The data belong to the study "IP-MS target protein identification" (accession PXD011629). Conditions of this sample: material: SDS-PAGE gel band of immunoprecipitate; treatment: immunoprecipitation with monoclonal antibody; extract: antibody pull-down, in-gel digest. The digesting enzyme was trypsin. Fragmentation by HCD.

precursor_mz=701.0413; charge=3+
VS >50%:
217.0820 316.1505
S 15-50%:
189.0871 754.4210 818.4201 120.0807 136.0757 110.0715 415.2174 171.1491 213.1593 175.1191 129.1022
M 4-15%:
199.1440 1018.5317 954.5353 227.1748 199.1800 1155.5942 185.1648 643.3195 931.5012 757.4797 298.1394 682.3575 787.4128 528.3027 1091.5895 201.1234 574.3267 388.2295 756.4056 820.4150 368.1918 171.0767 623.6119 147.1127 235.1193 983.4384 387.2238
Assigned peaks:
ion	m/z
y1+	175.1191
y3+	388.2295
y5+	574.3267
y7+	818.4201
y8+	931.5012
y9+	1018.5317
y10+	1155.5942
y14++	787.4128
b2+	217.0820
b3+	316.1505
b4+	415.2174
b5+	528.3027
y7-CH4SO+	754.4210
y9-CH4SO+	954.5353
y10-CH4SO+	1091.5895
b3-H2O+	298.1394
a2+	189.0871
a4+	387.2238
int(VV-CO)	171.1491
int(VI-CO)	185.1648
int(VV)	199.1440
int(IL-CO)	199.1800
int(SL)	201.1234
int(VI)	213.1593
int(IL)	227.1748
imm(H)	110.0715
imm(F)	120.0807
Ranking:
#1 SEVVILFSAHSLPM[Oxidation]SVVNR (99%)
Modifications: oxidation on M14
Calculated mass: 2100.1038 Da
Matched intensity: 85%
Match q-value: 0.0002
Protein's organism: Homo sapiens
Precursor neutral mass: 2100.102 Da